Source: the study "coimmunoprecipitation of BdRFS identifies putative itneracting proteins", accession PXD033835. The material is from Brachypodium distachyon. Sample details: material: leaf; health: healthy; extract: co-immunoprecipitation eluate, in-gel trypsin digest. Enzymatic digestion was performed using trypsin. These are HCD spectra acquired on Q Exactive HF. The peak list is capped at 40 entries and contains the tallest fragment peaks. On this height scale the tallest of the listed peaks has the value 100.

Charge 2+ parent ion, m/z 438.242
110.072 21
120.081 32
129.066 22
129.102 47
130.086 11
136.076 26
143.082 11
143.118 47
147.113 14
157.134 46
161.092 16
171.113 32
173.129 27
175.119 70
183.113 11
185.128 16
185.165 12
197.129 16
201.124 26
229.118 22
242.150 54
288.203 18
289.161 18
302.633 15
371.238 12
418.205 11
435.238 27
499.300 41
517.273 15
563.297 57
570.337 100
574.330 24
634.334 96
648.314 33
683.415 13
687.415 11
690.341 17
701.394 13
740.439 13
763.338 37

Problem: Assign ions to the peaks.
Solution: 175.119 y1, 288.203 y2, 435.238 y3, 563.297 y4, 634.334 y5, 129.066 b2, 242.150 b3, 371.238 y3-CH4SO, 499.300 y4-CH4SO, 570.337 y5-CH4SO, 683.415 y6-CH4SO, 740.439 y7-CH4SO

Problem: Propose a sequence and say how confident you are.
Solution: AGLAQM[Oxidation]LR (99%)
Likely interfering peptide: IDMVENR (2+, m/z 438.72): 229.118 b2, 289.161 y2, 418.205 y3, 517.273 y4, 648.314 y5, 763.338 y6